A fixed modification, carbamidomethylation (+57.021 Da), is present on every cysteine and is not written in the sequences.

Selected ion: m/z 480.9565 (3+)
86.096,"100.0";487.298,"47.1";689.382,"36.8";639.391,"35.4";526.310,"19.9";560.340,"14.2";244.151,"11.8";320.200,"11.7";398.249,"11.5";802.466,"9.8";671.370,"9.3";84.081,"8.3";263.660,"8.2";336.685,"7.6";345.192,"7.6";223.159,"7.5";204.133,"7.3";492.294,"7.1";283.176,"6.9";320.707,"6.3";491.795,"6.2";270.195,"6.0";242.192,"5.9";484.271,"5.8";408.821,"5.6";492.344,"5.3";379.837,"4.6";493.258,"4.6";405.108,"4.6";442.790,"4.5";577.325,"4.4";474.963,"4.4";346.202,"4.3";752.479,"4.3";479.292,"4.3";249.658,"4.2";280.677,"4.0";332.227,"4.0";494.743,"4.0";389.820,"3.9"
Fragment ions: {"204.133": "y2 +GK", "332.227": "y3 +K", "223.159": "y4++ +L", "560.340": "y5 +D", "280.677": "y5++", "689.382": "y6 +E", "345.192": "y6++", "802.466": "y7 +I", "270.195": "b2 +RL", "398.249": "b3 +Q", "526.310": "b4 +Q", "263.660": "b4++", "639.391": "b5 +L", "320.200": "b5++", "752.479": "b6 +I", "671.370": "y6-H2O", "336.685": "y6-NH3++", "577.325": "y10-H2O++", "84.081": "imm(K-NH3)", "86.096": "imm(L/I)"}
Top candidate: RLQQLIEDLKGK - high
Modified residues: none | Chemical formula: C63H113N19O19 | Theoretical neutral mass: 1439.8460 Da | Mass error: +1.1 ppm | Share of listed intensity explained: 68% | Cleavages seen: 9 of 11 | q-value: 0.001 | Source protein: Acrosin (ACR, F6ZRT9) | Precursor neutral mass: 1439.848 Da

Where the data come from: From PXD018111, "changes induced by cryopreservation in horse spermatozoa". In terms of species, the sample is from Equus caballus. Conditions of this sample: material: spermatozoa; method: UHPLC-Q-TOF MS/MS, positive mode. Proteolytic enzyme: trypsin. Ions fragmented via CID.